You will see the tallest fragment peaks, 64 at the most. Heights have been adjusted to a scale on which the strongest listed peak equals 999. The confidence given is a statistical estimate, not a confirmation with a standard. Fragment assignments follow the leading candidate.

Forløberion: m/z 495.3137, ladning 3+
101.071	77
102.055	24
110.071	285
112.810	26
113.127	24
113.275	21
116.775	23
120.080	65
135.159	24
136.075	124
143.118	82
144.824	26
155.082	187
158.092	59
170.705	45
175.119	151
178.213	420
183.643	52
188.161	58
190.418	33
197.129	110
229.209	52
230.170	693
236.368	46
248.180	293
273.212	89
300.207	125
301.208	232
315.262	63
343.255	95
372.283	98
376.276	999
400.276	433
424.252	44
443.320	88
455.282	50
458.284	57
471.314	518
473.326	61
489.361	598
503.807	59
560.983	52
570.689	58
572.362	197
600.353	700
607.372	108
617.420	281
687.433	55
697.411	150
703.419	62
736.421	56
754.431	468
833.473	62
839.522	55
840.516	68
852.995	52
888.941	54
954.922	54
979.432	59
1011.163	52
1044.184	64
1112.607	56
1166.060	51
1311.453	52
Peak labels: 376.276: y1, 489.361: y2, 617.420: y3, 301.208: b1, 400.276: b2, 471.314: b3, 600.353: b4, 697.411: b5, 754.431: b6, 736.421: b6-H2O, 273.212: a1, 372.283: a2, 443.320: a3, 572.362: a4, 155.082: int PG, 101.071: immonium Q, 102.055: immonium E, 230.170: tag ion
Top hit: [TMT6plex]-AVAEPGIQLK[TMT6plex]
Confidence in the match: very high, 99%
Modified residues: a TMT 6/10/11-plex tag on the N-terminus and a TMT 6/10/11-plex tag on K10
Chemical formula: C62[13C]8H120N14[15N]2O18
Calculated mass: 1482.9176 Da
Mass error: +1.2 ppm
Bond coverage: 9 of 9
Precursor neutral mass: 1482.919 Da
Residues whose order the peaks leave open: none

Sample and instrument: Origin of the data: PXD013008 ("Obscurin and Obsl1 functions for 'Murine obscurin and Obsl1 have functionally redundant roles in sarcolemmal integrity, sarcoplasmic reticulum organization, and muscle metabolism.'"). The sample analysed here came from Mus musculus. Recorded for this sample: run type: fraction series; material: soleus muscle. The digestion used trypsin. Mass spectrometer: LTQ Orbitrap Elite. Fragmentation method: HCD.